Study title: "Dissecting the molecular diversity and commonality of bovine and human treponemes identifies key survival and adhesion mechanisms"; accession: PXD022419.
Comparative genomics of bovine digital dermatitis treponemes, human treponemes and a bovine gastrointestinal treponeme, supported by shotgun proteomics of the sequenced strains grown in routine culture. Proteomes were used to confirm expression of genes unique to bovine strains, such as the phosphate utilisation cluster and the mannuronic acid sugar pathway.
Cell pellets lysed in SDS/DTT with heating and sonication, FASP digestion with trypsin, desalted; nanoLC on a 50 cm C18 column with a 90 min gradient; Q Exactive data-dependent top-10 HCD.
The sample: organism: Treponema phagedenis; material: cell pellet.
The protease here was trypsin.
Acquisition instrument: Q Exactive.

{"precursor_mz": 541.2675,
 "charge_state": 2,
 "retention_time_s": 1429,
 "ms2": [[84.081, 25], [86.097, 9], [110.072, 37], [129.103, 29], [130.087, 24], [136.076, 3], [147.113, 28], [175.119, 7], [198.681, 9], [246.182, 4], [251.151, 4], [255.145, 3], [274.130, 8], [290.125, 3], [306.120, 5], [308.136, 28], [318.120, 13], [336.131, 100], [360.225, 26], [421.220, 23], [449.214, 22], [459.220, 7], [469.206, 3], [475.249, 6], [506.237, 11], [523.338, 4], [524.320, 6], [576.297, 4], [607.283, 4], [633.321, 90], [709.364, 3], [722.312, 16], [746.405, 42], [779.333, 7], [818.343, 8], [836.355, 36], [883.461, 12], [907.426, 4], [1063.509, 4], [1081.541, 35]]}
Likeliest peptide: (pyro)-QSHLGTDGGVK
Estimated probability: 0.99
Formula: C45H72N14O17
Calculated monoisotopic mass: 1080.5200 Da
Mass error: +0.4 ppm
Intensity explained: 86%
Protein: Pyridine nucleotide-disulfide oxidoreductase (FUT82_09305, A0A0B7GWH3)
Neutral mass: 1080.520 Da
Peak identities: imm K-NH3 = 84.081, imm L/I = 86.097, imm H = 110.072, y1-H2O = 129.103, y1-NH3 = 130.087, y1 = 147.113, y2 = 246.182, HL internal = 251.151, a3 = 308.136, b3-H2O = 318.120, b3 = 336.131, y4 = 360.225, a4 = 421.220, b4 = 449.214, y5 = 475.249, b5 = 506.237, y6 = 576.297, b6 = 607.283, y7 = 633.321, b7 = 722.312, y8 = 746.405, b8 = 779.333, b9-H2O = 818.343, b9 = 836.355, y9 = 883.461